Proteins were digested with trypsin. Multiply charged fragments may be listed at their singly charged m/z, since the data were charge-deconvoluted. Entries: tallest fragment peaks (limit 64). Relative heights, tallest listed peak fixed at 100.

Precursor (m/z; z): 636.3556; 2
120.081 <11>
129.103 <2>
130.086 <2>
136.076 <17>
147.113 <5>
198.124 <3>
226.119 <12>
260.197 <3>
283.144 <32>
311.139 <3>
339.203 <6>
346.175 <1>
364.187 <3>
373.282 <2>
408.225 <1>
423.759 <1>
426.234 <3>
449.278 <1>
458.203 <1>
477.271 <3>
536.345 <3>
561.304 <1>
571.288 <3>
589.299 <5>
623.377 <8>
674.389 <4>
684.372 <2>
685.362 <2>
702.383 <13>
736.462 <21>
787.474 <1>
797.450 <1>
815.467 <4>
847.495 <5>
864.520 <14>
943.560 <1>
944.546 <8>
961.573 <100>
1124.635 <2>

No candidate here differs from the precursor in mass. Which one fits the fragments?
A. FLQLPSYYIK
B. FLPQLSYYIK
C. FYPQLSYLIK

Answer: C, FYPQLSYLIK. Series b and y, matched ions: 3 for A, 3 for B and 10 for C.

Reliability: confident
What each peak is:
  147.113 y1
  260.197 y2
  373.282 y3
  536.345 y4
  623.377 y5
  736.462 y6
  864.520 y7
  961.573 y8
  1124.635 y9
  311.139 b2
  129.103 y1-H2O
  130.086 y1-NH3
  847.495 y7-NH3
  423.759 y7-H2O++
  943.560 y8-H2O
  944.546 y8-NH3
  283.144 a2
  198.124 int(PQ-CO)
  226.119 int(PQ)
  339.203 int(PQL)
  346.175 int(LSY-H2O)
  364.187 int(LSY)
  426.234 int(PQLS)
  477.271 int(LSYL)
  589.299 int(PQLSY)
  702.383 int(PQLSYL)
  120.081 Imm-F
  136.076 Imm-Y